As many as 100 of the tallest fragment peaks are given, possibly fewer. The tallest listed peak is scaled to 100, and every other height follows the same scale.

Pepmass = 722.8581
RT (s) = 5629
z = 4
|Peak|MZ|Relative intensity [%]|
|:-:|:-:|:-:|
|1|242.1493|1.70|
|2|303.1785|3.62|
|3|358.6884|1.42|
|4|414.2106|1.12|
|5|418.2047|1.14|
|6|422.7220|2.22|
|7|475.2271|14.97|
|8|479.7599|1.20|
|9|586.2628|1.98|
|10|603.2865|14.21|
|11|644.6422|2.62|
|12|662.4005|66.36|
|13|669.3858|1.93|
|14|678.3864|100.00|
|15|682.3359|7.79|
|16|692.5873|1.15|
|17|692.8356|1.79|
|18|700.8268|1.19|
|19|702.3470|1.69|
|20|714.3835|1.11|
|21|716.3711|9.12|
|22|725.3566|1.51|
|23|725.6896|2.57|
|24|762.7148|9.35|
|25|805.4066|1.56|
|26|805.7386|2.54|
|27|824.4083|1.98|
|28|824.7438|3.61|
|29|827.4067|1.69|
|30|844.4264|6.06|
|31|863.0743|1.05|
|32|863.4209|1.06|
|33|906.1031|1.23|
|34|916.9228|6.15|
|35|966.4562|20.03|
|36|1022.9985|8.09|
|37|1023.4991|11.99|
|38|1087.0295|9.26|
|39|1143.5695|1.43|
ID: KFAC[Carbamidomethyl]NGTVIEHPEYGEVIQLQGDQR
Conf.: 90%
PTMs: carbamidomethylation on C4 | Chemical formula: C125H194N36O41S | Theoretical neutral mass: 2887.3923 Da | Matched intensity: 44% | Bond coverage: 8 of 24 | Precursor neutral mass: 2887.403 Da | Order taken from the database: K1-E16, Q24-R25
Annotation: 303.1785 = y2, 358.6884 = y6++, 414.2106 = y7-NH3++, 418.2047 = y3, 422.7220 = y7++, 475.2271 = y4, 586.2628 = y5-NH3, 603.2865 = y5, 644.6422 = b17+++, 682.3359 = b18+++, 716.3711 = y6, 762.7148 = b20+++, 805.4066 = b21+++, 805.7386 = b21+++ iso1, 824.4083 = b22+++, 824.7438 = b22+++ iso1, 827.4067 = y7-NH3, 844.4264 = y7, 916.9228 = b16++, 966.4562 = b17++, 1022.9985 = b18++, 1023.4991 = b18++ iso1, 1087.0295 = b19++, 1143.5695 = b20++

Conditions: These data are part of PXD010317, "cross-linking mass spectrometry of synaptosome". Species sampled: Mus musculus. Conditions of this sample: run type: fraction series; strain: C57BL/6; material: cerebellum; extract: synaptosome fraction; treatment: DSSO cross-linking; fraction: SCX fraction 19. For digestion, trypsin was used. Recorded with CID fragmentation (instrument: LTQ Orbitrap Elite).